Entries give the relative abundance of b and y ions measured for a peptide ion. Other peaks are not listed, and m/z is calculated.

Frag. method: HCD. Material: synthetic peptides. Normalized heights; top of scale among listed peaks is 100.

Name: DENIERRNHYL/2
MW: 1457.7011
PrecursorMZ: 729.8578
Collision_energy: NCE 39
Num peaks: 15
132.102 11 y1
245.077 98 b2
295.165 39 y2
359.120 71 b3
429.738 100 y6 2+
432.224 31 y3
457.228 9 b7 2+
472.204 9 b4
514.249 22 b8 2+
546.267 9 y4
582.779 32 b9 2+
607.823 48 y9 2+
672.344 98 y10 2+
702.368 23 y5
913.449 11 b7

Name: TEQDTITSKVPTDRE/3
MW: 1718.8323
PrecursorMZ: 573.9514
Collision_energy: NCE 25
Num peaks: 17
231.098 42 b2
309.148 14 y5 2+
359.156 4 b3
502.748 4 b9 2+
516.770 8 y9 2+
552.283 10 b10 2+
573.312 74 y10 2+
617.289 46 y5
623.836 8 y11 2+
681.349 28 y12 2+
688.315 4 b6
716.357 6 y6
745.378 100 y13 2+
809.900 10 y14 2+
931.484 2 y8
1004.490 4 b9
1032.532 2 y9

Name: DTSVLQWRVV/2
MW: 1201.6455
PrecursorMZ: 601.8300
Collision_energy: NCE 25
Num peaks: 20
118.086 4 y1
217.082 20 b2
217.155 15 y2
304.114 12 b3
344.200 1 y5 2+
373.256 25 y3
400.742 10 y6 2+
403.182 32 b4
450.277 3 y7 2+
493.756 17 b8 2+
516.266 20 b5
543.291 12 b9 2+
559.335 62 y4
644.325 9 b6
687.394 69 y5
800.478 100 y6
830.404 4 b7
899.546 17 y7
986.578 30 y8
1085.574 4 b9

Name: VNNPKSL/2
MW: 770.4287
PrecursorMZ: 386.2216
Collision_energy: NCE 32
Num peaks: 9
132.102 18 y1
214.119 65 b2
219.134 19 y2
328.162 5 b3
347.229 37 y3
444.282 100 y4
558.325 19 y5
640.341 4 b6
672.367 27 y6